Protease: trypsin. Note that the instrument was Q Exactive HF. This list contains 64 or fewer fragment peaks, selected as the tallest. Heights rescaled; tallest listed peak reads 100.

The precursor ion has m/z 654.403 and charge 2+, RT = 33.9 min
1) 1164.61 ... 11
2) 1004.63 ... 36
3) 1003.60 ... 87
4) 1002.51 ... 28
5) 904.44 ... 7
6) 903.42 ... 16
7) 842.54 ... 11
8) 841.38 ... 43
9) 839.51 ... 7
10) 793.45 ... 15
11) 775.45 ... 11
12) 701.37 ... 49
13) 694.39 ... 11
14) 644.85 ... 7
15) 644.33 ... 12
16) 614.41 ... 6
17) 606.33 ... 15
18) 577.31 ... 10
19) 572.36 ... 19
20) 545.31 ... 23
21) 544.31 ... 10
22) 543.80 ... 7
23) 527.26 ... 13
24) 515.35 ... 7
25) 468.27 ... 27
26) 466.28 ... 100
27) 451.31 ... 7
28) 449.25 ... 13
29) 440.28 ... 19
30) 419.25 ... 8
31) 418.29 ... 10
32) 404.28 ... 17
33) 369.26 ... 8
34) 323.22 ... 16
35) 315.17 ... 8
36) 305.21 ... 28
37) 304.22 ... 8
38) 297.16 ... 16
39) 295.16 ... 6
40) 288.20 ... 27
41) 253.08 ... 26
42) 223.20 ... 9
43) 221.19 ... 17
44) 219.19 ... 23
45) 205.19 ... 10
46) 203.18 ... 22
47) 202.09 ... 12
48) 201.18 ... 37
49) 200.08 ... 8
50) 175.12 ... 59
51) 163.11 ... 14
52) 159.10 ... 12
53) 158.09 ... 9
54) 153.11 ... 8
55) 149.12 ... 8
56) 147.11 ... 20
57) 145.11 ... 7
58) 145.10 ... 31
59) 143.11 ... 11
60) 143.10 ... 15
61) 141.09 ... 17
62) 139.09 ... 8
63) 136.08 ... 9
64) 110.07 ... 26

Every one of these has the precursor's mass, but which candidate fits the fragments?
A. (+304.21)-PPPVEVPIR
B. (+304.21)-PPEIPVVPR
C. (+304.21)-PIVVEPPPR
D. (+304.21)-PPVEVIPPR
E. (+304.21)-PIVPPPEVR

Candidate C. b and y ions matched: 2 for A, 1 for B, 7 for C, 1 for D and 5 for E.

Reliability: 95%
Matched peaks: 158.09 y1-NH3; 175.12 y1; 449.25 y4-NH3; 466.28 y4; 515.35 b2; 577.31 y5-H2O; 614.41 b3; 694.39 y6; 775.45 y7-H2O; 793.45 y7; 842.54 b5